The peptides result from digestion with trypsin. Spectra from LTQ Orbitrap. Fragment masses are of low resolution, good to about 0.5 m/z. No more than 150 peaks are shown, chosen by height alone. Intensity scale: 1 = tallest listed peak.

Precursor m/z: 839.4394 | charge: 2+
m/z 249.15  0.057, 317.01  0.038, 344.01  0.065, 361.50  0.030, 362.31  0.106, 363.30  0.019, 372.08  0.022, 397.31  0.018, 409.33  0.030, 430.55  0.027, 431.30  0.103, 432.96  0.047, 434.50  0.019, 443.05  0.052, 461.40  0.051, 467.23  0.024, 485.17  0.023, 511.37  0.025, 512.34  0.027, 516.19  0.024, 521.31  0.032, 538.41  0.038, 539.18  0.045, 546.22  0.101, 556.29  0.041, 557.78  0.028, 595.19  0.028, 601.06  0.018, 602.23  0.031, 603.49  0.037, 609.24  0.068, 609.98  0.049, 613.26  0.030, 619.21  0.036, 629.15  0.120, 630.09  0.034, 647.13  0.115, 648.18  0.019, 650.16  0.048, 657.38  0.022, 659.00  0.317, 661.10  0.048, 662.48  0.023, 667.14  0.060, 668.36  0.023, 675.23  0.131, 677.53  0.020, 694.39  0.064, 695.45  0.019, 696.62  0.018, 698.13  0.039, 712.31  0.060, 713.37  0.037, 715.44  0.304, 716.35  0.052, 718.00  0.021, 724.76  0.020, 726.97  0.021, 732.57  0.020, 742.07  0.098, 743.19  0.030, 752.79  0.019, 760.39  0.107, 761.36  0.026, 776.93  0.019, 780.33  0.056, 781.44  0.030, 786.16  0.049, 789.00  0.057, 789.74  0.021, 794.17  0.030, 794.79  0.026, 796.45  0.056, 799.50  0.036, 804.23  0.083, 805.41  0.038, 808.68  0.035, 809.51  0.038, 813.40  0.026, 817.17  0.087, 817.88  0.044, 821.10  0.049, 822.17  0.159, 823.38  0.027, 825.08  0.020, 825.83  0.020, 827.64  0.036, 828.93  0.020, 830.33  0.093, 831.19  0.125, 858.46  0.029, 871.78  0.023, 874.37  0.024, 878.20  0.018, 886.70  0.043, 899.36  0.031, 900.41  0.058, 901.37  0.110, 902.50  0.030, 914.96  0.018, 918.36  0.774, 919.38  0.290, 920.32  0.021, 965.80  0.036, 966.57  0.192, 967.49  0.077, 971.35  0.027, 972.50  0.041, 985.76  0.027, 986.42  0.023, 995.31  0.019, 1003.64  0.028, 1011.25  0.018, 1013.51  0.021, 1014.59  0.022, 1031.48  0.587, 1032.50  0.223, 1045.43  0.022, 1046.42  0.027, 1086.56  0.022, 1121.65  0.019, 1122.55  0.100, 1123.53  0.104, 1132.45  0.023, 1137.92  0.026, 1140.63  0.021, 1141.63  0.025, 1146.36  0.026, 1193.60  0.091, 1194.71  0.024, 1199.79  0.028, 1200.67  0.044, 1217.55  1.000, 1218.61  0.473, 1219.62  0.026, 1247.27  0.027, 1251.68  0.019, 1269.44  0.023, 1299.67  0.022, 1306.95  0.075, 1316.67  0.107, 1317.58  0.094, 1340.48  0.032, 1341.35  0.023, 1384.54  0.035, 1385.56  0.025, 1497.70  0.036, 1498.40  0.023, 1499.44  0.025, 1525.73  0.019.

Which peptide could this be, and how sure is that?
{"TFLVWINEEDHLR(+6.02)": "99%"}

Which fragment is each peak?
431.30: y3 +HLR(+6.02), 546.22: y4 +D, 675.23: y5 +E, 804.23: y6 +E, 918.36: y7 +N, 1031.48: y8 +I, 1217.55: y9 +W, 1316.67: y10 +V, 659.00: y10^2, 715.44: y11^2 +L, 249.15: b2 +TF, 362.31: b3 +L, 647.13: b5 +VW, 760.39: b6 +I, 874.37: b7 +N, 1132.45: b9 +EE, 1384.54: b11 +DH, 1497.70: b12 +L, 900.41: y7-18, 901.37: y7-17, 1013.51: y8-18, 629.15: b5-18, 986.42: b8-17, 830.33: p-18^2, 831.19: p-17^2, 363.30: b3+i, 630.09: b5-18+i, 648.18: b5+i, 761.36: b6+i, 805.41: y6+i, 902.50: y7-17+i, 919.38: y7+i, 1032.50: y8+i, 1218.61: y9+i, 1317.58: y10+i, 1385.56: b11+i

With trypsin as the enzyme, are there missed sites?
No site was missed.

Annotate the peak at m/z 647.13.
What appears at m/z 647.13 is b5, namely the first 5 residues (TFLVW), charge 1+.

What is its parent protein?
Creatine kinase B-type (Ckb, Q04447), residues 224 to 236.